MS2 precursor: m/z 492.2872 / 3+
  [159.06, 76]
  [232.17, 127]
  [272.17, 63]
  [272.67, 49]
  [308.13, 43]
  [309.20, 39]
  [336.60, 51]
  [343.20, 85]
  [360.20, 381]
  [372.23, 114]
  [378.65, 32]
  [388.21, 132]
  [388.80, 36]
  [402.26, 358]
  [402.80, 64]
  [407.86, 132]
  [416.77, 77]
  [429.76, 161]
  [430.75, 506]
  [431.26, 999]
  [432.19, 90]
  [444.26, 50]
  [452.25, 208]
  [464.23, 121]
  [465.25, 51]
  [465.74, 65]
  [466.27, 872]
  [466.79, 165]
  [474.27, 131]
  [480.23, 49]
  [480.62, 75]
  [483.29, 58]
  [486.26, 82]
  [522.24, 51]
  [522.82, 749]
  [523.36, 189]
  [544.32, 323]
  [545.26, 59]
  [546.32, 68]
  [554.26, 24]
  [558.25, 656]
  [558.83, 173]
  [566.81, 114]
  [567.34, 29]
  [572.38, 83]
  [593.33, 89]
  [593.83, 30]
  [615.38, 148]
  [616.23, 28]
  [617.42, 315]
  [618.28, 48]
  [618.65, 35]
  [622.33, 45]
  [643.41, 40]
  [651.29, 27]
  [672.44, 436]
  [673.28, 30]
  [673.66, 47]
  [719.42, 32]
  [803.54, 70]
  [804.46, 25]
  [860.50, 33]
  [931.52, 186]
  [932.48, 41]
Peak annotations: 232.17 y2 | 360.20 y3 | 431.26 y4 | 544.32 y5 | 272.67 y5 2+ | 615.38 y6 | 308.13 y6 2+ | 672.44 y7 | 429.76 y8 2+ | 546.32 b2 | 617.42 b3 | 803.54 b4 | 402.26 b4 2+ | 860.50 b5 | 430.75 b5 2+ | 931.52 b6 | 466.27 b6 2+ | 522.82 b7 2+ | 558.25 b8 2+ | 343.20 y3-NH3 | 486.26 prec-H2O 3+ | 159.06 Imm-W | 432.19 y4 isotope | 545.26 y5 isotope | 616.23 y6 isotope | 618.28 b3 isotope | 673.28 y7 isotope | 804.46 b4 isotope | 932.48 b6 isotope
Best hit: [+304.2071]-IQAWGALAQGR
Match probability: 85%
Alternative assignments: [+304.2071]-LQAWGALAQGR [15%]
The sequence fits with Ile and with Leu.
Modified residues: a TMTpro tag on the N-terminus; Calculated mass: 1473.8377 Da; Explained intensity: 72%; Backbone bonds with an ion: 8 of 10; Observed mass: 1473.840 Da

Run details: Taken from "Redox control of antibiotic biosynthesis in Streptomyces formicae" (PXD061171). Organism: Streptomyces formicae. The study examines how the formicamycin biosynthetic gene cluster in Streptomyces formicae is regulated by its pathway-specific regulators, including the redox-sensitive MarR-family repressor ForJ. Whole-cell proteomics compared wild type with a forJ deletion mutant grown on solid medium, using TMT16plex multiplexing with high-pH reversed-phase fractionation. Protein digestion was performed with trypsin. Note that the data were acquired on Orbitrap Eclipse with CID fragmentation. Low-resolution MS/MS; allow 0.5 m/z on fragment masses.